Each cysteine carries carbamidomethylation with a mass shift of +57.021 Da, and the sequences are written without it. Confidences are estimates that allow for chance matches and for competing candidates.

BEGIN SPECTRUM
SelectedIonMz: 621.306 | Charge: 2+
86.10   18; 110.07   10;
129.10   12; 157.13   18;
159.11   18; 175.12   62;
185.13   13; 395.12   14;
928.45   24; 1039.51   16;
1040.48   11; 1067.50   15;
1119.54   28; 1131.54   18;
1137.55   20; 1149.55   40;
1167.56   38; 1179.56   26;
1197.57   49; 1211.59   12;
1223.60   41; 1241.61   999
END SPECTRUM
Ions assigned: none made
Possible peptides: unknown
Observed mass: 1240.597 Da

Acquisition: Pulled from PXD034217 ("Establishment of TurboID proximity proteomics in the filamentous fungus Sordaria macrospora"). Sample organism: Sordaria macrospora. Mycelium ground in liquid nitrogen, lysed, SDS-denatured; biotinylated proteins enriched on Strep-Tactin Sepharose, short SDS-PAGE, in-gel trypsin digest, C18 StageTips; nanoLC C18 50 cm, Q Exactive HF, HCD, label-free quantification (MaxQuant). Experimental condition: material: mycelium; medium: Sordaria Westergaard's medium with 50 nM biotin and 40 mg/L arginine; time: 4 days growth; treatment: biotin boost 10 µM, 30 min; extract: biotin affinity purification (Strep-Tactin). The digesting enzyme was trypsin. Instrument of acquisition: Q Exactive HF. Peaks come from MaxQuant's processed lists, in which most multiply charged fragments are given as 1+.